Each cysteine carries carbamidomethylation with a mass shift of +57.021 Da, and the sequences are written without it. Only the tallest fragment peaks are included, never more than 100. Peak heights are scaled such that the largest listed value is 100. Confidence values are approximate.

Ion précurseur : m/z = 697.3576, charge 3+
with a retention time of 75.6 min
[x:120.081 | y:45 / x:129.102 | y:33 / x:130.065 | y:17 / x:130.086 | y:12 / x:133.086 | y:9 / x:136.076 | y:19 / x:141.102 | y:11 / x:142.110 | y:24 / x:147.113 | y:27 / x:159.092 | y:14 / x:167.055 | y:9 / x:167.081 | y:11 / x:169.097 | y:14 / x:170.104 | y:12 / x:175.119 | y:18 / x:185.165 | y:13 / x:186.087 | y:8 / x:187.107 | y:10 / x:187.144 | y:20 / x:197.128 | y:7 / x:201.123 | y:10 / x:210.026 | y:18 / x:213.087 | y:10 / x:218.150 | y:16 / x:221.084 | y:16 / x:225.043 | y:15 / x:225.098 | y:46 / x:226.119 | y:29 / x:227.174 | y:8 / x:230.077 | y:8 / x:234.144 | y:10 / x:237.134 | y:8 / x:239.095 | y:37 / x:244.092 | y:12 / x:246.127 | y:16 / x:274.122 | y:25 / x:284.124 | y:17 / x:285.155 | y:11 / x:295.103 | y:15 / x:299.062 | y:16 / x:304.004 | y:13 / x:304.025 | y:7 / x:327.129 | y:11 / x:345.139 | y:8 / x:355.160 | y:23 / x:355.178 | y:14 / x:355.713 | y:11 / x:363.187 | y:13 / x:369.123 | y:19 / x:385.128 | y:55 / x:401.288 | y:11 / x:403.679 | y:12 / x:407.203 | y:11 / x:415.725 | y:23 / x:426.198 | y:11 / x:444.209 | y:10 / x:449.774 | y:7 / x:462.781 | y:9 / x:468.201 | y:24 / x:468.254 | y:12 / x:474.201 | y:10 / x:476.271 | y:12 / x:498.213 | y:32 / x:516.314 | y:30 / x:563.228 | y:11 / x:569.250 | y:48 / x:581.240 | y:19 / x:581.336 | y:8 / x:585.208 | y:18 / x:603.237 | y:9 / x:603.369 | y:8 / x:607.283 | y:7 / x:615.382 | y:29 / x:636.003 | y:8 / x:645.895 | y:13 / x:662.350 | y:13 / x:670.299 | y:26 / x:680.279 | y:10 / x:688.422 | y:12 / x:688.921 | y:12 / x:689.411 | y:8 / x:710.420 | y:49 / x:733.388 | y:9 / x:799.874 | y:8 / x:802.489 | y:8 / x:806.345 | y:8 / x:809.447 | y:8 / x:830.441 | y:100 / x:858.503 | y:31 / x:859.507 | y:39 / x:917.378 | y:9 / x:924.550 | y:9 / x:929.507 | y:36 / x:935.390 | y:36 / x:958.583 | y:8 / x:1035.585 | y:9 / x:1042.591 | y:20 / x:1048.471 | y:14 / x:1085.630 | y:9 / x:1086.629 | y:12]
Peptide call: LCGSYPQELIVPAWITDK, 0.99
Chemical formula: C96H148N22O28S; Monoisotopic mass: 2089.0554 Da; Matched intensity: 29%; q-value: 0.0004
Annotated peaks: 129.102 is y1-H2O; 130.086 is y1-NH3; 136.076 is immonium Y; 147.113 is y1; 159.092 is immonium W; 246.127 is a2; 274.122 is b2; 355.160 is internal-PQE; 355.178 is internal-PAW; 363.187 is y3; 415.725 is y7++; 476.271 is y4; 563.228 is b5-H2O; 581.240 is b5; 662.350 is y5; 733.388 is y6; 806.345 is b7; 830.441 is y7; 917.378 is b8-H2O; 929.507 is y8; 935.390 is b8; 1042.591 is y9; 1048.471 is b9

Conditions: The sample material stems from Homo sapiens. Sample details: material: oocyte (single cell); time: metaphase II; treatment: in vitro maturation. Peptides were generated by digestion with trypsin. The instrument was Q Exactive HF, and the fragmentation method was HCD.